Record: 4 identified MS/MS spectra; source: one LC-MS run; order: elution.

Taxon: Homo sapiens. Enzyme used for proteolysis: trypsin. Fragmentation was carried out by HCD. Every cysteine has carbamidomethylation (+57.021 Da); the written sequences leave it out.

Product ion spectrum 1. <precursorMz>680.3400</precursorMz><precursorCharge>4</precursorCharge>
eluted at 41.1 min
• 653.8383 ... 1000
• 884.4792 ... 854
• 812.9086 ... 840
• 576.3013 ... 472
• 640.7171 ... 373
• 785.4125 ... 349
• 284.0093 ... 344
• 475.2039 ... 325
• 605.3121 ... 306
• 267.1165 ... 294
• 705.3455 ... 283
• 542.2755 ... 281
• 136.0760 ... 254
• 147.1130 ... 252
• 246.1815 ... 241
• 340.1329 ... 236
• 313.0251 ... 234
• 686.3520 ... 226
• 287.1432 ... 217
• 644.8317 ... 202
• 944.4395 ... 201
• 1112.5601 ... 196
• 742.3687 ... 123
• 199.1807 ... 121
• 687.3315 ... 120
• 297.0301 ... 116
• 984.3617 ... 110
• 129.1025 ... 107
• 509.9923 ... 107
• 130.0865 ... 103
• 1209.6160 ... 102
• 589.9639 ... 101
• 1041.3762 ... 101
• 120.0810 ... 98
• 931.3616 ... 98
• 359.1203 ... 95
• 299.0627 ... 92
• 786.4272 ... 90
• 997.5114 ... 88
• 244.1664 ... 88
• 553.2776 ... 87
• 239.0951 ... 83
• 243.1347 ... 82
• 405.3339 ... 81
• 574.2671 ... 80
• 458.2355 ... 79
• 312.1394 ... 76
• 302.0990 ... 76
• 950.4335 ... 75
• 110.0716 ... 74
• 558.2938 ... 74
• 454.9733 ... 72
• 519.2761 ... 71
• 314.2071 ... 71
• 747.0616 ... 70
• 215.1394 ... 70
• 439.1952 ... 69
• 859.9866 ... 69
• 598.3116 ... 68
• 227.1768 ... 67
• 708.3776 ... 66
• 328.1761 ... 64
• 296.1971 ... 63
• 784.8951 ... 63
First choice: LLSMPGAQGAAAAGSEPPPATTSPEGQPK
Chance of being right: 90%
Peak identities: 129.10: y1-H2O, 130.09: y1-NH3, 147.11: y1, 199.18: a2, 227.18: b2, 244.17: y2, 296.20: b3-H2O, 314.21: b3, 328.18: y6^2, 558.29: y5, 605.31: y12^2, 644.83: y13-H2O^2, 653.84: y13^2, 742.37: y7, 997.51: b11, 1112.56: y11, 1209.62: y12

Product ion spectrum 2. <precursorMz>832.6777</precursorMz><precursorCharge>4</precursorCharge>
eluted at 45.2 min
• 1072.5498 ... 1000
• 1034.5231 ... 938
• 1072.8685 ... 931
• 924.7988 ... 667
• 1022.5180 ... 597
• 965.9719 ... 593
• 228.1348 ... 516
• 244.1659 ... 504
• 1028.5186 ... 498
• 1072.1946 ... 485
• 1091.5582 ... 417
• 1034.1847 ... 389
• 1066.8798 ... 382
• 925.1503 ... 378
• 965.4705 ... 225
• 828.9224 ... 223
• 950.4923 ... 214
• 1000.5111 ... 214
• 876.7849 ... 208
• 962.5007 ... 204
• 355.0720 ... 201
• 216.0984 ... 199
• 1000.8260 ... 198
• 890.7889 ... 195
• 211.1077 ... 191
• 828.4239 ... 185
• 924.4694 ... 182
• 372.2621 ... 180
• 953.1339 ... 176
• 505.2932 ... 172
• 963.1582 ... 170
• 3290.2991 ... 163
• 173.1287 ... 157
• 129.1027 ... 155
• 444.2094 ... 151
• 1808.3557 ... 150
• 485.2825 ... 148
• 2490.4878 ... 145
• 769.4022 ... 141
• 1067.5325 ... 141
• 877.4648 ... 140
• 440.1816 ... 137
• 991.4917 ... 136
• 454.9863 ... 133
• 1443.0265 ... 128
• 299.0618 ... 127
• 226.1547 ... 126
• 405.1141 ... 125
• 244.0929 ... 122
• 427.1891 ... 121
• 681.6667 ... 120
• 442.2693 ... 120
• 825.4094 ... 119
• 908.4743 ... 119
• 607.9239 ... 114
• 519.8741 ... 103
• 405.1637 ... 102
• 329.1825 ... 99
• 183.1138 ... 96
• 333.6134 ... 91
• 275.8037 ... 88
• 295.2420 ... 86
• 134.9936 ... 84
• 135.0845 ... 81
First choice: INTDITGAKEELLDDNNFISDKESGVHKPK
Chance of being right: 90%
Peak identities: 129.10: y1-H2O, 211.11: b2-NH3, 226.15: y2-H2O, 228.13: b2, 244.17: y2, 329.18: b3, 372.26: y3, 444.21: b4, 505.29: y9^2, 828.42: parent-NH3^4, 890.79: y24^3, 924.47: y25^3, 965.47: y17^2, 1000.51: y27^3, 1034.18: y28^3, 1034.52: y28^3 13C, 1072.19: y29^3

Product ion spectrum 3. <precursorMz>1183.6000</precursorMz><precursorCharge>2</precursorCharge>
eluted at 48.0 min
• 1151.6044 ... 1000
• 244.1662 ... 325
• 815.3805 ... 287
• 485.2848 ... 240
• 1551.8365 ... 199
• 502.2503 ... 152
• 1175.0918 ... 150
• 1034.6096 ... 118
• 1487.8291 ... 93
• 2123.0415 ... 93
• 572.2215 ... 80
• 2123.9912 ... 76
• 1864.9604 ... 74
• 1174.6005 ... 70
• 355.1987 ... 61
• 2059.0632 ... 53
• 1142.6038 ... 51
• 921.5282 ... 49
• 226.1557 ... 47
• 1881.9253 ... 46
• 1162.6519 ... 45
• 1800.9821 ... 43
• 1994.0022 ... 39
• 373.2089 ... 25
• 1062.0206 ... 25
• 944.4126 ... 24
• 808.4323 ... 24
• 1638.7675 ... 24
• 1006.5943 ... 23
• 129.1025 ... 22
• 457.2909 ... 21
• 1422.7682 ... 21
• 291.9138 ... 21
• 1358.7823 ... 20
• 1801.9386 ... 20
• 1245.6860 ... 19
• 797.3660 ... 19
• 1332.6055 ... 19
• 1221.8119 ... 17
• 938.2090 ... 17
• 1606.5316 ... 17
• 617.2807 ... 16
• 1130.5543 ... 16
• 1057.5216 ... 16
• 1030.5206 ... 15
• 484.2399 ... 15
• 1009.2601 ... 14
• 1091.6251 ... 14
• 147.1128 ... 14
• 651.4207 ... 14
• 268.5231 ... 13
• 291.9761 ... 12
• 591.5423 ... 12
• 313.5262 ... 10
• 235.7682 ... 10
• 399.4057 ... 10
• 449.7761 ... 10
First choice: RSLQPPELIGAM(ox)LEPTDEEPK
Chance of being right: 95%
Peak identities: 129.10: y1-H2O, 147.11: y1, 226.16: y2-H2O, 244.17: y2, 355.20: y3-H2O, 373.21: y3, 457.29: a4, 484.24: y4-H2O, 485.28: b4, 502.25: y4, 572.22: int. PTDEE, 617.28: y5, 797.37: y7-H2O, 808.43: b7, 815.38: y7, 921.53: b8, 944.41: y8, 1034.61: b9, 1057.52: y9, 1062.02: b19^2, 1091.63: b10, 1151.60: parent-CH4SO^2, 1162.65: b11, 1174.60: parent-H2O^2, 1175.09: parent-NH3^2, 1332.61: y12, 1358.78: b13-CH4SO, 1422.77: b13, 1487.83: b14-CH4SO, 1551.84: b14, 1864.96: b17, 1881.93: y17, 1994.00: b18, 2059.06: y19-CH4SO, 2123.04: b19

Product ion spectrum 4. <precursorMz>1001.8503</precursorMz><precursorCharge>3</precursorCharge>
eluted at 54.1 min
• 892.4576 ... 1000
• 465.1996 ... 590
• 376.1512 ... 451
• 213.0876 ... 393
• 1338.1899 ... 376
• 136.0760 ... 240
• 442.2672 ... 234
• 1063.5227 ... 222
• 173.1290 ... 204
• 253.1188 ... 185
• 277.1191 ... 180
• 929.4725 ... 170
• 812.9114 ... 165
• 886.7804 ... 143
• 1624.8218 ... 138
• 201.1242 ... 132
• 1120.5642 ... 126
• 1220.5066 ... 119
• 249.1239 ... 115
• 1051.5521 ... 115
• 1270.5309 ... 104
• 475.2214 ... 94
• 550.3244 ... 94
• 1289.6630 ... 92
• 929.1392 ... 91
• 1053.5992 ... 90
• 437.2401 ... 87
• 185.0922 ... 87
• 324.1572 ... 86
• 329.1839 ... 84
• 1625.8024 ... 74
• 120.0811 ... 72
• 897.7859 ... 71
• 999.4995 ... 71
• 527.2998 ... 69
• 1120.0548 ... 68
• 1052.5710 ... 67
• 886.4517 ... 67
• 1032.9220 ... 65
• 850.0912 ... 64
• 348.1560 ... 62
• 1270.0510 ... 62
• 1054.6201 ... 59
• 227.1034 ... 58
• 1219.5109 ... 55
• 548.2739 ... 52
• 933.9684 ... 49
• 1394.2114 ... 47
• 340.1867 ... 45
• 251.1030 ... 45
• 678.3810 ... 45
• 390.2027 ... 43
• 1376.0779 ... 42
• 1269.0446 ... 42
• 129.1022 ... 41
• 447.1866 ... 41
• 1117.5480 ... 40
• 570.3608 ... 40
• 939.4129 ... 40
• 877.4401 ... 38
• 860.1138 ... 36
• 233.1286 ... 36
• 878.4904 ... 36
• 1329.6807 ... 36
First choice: SLQPPELIGAMLEPTDEEPKEEKPPTK
Chance of being right: 90%
Peak identities: 129.10: y1-H2O, 173.13: a2, 201.12: b2, 324.16: int. PPE, 329.18: b3, 340.19: int. PEL, 437.24: int. PPEL, 442.27: y4, 527.30: y9^2, 550.32: int. PPELI, 570.36: y5, 812.91: y14^2, 877.44: y15^2, 878.49: b8, 892.46: y24^3, 933.97: y16^2, 999.50: y17^2, 1053.60: y9, 1063.52: y19^2, 1120.05: y20^2, 1120.56: b11-NH3, 1289.66: y23^2, 1329.68: y24-NH3^2, 1338.19: y24^2, 1624.82: y14